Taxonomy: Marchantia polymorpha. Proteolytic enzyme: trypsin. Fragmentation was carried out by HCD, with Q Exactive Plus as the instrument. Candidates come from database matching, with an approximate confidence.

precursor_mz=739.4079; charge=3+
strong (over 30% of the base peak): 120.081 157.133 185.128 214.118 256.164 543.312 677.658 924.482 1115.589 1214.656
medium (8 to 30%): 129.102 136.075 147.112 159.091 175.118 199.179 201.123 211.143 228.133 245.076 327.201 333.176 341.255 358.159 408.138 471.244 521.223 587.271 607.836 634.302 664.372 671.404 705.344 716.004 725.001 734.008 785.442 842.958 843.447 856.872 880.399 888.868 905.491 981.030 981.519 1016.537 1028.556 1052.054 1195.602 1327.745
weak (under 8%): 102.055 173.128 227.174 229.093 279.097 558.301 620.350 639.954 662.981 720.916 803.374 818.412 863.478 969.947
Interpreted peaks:
  102.06 imm. E
  129.10 y1-H2O
  136.08 imm. Y
  147.11 y1
  157.13 a2
  185.13 b2
  199.18 int. LL-CO
  211.14 int. PL
  227.17 int. LL
  245.08 int. DE
  256.16 b3
  279.10 int. YD
  327.20 y6-H2O 2+
  333.18 y3
  358.16 int. DEL
  408.14 int. YDE
  471.24 int. DELL
  521.22 int. LYDE
  543.31 y5
  558.30 y10 2+
  607.84 y11 2+
  664.37 y12 2+
  671.40 y6
  720.92 y13 2+
  785.44 y14 2+
  842.96 y15 2+
  924.48 y16 2+
  981.03 y17 2+
  1016.54 y18 2+
  1028.56 y9
  1052.05 y19 2+
  1115.59 y10
  1214.66 y11
  1327.75 y12
Matches:
1. IAALYDELLVSDELKPLGEK (very strong)
Molecular formula: C101H166N22O33 | Monoisotopic mass: 2215.1988 Da | Error: +1.4 ppm | Protein: phosphoenolpyruvate carboxylase (AXG93_2442s1010, A0A176VE82)